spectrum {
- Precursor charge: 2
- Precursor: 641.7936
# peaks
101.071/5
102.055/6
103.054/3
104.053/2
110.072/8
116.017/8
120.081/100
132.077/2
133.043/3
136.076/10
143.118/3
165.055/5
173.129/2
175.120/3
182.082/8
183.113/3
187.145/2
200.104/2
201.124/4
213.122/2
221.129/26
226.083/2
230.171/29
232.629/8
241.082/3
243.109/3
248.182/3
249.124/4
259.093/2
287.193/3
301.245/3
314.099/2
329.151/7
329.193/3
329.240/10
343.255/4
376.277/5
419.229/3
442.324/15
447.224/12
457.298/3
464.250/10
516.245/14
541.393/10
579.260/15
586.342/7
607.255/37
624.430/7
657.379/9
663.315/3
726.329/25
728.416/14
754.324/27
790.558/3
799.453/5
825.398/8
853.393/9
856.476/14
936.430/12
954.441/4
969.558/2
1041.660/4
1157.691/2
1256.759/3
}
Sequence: [TMT6plex]-GC[Carbamidomethyl]C[Carbamidomethyl]FVTFY 0.99
Molecular formula: C56[13C]4H84N11[15N]O15S2 | Precursor mass error: +0.1 ppm | Bonds covered: 7 of 7 | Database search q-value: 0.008 | Observed mass: 1281.573 Da | Cleavage: one end was not made by the enzyme | Order not shown by the fragments: none
Fragment matches: 182.082 is y1+ | 329.151 is y2+ | 287.193 is b1+ | 447.224 is b2+ | 607.255 is b3+ | 754.324 is b4+ | 853.393 is b5+ | 954.441 is b6+ | 936.430 is b6-H2O+ | 419.229 is a2+ | 579.260 is a3+ | 726.329 is a4+ | 825.398 is a5+ | 173.129 is int VT-CO | 183.113 is int VT-H2O | 201.124 is int VT | 221.129 is int TF-CO | 249.124 is int TF | 120.081 is immonium F | 133.043 is immonium C(cam) | 136.076 is immonium Y | 230.171 is cleaved tag

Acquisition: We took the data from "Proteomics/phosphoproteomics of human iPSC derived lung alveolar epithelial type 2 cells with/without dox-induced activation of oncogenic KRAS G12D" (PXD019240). The sample was prepared from Homo sapiens. Protein cleavage by trypsin. Data acquired on Q Exactive HF-X. Charge deconvolution was applied to those fragments whose charge was readable.